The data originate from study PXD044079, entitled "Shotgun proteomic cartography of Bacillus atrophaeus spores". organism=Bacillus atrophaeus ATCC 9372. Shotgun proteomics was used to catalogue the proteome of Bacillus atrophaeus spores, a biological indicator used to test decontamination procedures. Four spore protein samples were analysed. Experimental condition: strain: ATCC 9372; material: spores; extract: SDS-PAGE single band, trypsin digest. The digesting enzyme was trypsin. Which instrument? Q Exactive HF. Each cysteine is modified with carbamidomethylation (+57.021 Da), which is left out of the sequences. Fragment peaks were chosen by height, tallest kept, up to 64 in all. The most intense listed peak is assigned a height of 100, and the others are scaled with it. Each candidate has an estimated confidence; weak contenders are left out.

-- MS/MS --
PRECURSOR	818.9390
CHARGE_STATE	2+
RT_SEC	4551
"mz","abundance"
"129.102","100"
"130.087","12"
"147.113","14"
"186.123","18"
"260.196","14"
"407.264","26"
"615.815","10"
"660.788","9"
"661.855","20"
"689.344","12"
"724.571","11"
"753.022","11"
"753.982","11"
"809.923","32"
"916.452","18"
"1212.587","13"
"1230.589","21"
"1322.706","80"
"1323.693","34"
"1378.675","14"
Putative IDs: {"EGKPAVDRYVDFLK": 0.90}
Modifications: none; Calculated mass: 1635.8621 Da; Share of listed intensity explained: 73%; Species: Bacillus atrophaeus; Observed mass: 1635.863 Da
Ions assigned:
* 147.113 = y1
* 260.196 = y2
* 407.264 = y3
* 1322.706 = y11
* 661.855 = y11²⁺
* 615.815 = b11²⁺
* 689.344 = b12²⁺
* 129.102 = y1-H2O
* 130.087 = y1-NH3
* 1212.587 = b11-H2O
* 809.923 = p-H2O²⁺
* 186.123 = internal GK